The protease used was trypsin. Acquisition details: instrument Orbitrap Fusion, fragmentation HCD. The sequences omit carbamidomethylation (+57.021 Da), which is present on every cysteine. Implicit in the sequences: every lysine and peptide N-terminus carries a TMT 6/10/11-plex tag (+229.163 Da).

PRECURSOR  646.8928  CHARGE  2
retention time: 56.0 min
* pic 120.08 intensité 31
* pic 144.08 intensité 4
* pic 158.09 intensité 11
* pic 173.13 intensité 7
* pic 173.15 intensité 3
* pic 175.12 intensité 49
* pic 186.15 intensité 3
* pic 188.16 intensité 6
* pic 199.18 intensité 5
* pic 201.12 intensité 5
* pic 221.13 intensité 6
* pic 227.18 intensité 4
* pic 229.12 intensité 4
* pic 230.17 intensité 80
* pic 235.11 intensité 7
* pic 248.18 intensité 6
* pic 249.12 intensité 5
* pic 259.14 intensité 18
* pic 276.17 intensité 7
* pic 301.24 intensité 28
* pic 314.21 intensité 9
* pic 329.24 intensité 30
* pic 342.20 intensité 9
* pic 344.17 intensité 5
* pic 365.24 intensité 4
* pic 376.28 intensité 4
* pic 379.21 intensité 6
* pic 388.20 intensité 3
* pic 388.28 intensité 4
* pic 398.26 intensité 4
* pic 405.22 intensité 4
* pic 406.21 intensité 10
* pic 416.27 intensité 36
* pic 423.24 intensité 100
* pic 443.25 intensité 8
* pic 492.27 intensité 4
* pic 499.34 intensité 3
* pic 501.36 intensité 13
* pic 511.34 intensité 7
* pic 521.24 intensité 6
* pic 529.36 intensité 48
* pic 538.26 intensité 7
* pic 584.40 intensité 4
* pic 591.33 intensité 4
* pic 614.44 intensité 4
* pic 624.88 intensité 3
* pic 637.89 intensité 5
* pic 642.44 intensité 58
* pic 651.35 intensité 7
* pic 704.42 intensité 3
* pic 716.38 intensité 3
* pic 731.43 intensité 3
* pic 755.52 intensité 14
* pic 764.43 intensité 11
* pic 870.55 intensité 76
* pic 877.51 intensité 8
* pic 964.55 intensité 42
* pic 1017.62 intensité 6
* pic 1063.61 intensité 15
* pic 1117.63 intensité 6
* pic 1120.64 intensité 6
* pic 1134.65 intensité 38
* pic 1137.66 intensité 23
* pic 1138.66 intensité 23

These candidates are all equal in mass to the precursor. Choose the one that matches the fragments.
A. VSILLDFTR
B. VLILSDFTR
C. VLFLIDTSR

Result: A, VSILLDFTR. Matched b and y ion counts: 15 for A, 9 for B and 3 for C.

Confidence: 99%
Labelled peaks: 423.24 [y3]; 230.17 [cleaved tag]; 870.55 [b6]; 642.44 [b4]; 175.12 [y1]; 529.36 [b3]; 964.55 [y8]; 416.27 [b2]; 120.08 [Imm-F]; 329.24 [b1]; 301.24 [a1]; 259.14 [y2-NH3]; 755.52 [b5]; 501.36 [a3]; 158.09 [y1-NH3]; 764.43 [y6]; 406.21 [y3-NH3]; 342.20 [int LLD]; 314.21 [int SIL]; 877.51 [y7]; 511.34 [b3-H2O]; 173.13 [int SI-CO]; 651.35 [y5]; 538.26 [y4]; 276.17 [y2]; 221.13 [int FT-CO]; 521.24 [y4-NH3]; 1017.62 [b7]; 201.12 [int SI]; 637.89 [p-H2O²⁺]; 199.18 [int IL-CO]; 249.12 [int FT]; 614.44 [a4]; 227.18 [int IL]; 405.22 [y3-H2O]; 229.12 [int LD]; 388.28 [a2]; 398.26 [b2-H2O]